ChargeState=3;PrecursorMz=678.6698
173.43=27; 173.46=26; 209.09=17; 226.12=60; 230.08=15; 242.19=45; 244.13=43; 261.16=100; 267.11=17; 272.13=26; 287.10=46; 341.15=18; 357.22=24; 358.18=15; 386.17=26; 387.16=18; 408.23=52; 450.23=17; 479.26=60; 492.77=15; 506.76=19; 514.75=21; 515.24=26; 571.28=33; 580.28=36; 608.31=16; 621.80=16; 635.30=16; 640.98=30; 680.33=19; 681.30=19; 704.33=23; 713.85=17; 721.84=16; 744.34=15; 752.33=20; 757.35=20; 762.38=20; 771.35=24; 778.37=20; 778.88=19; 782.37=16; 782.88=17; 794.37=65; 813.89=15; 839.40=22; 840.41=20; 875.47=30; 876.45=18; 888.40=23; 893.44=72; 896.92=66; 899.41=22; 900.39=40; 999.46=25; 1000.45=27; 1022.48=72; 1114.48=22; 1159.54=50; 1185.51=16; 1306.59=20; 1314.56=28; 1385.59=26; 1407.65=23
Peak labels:
230.08  internal DN
242.19  b2+
244.13  y2-NH3+
261.16  y2+
267.11  internal HE
272.13  internal AEA
287.10  internal DNG
357.22  b3+
408.23  y3+
479.26  y4+
506.76  b9++
571.28  b10++
580.28  y10++
608.31  y5+
640.98  y17+++
704.33  y12++
713.85  b13++
778.37  b14++
782.37  y14++
794.37  y7+
813.89  b15++
839.40  y15++
875.47  b8+
888.40  y16-NH3++
893.44  y8+
896.92  y16++
1022.48  y9+
1159.54  y10+
1407.65  y12+
Candidates, best first: {"LKDNGVTFHEVDAEAFNK": 0.99}
Precursor mass error: +1.1 ppm | Explained intensity: 58% | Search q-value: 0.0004 | Neutral mass: 2032.988 Da

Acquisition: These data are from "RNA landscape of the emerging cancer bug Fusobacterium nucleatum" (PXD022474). The sample material stems from Fusobacterium nucleatum subsp. nucleatum ATCC 23726. Proteins alkylated, acetone precipitated and trypsin digested; peptides desalted and analysed by nano LC-MS/MS on an Orbitrap Fusion with PicoView ion source. Conditions of this sample: strain: ATCC 23726. Proteolytic enzyme: trypsin. Fragmentation by HCD; spectra measured on Orbitrap Fusion.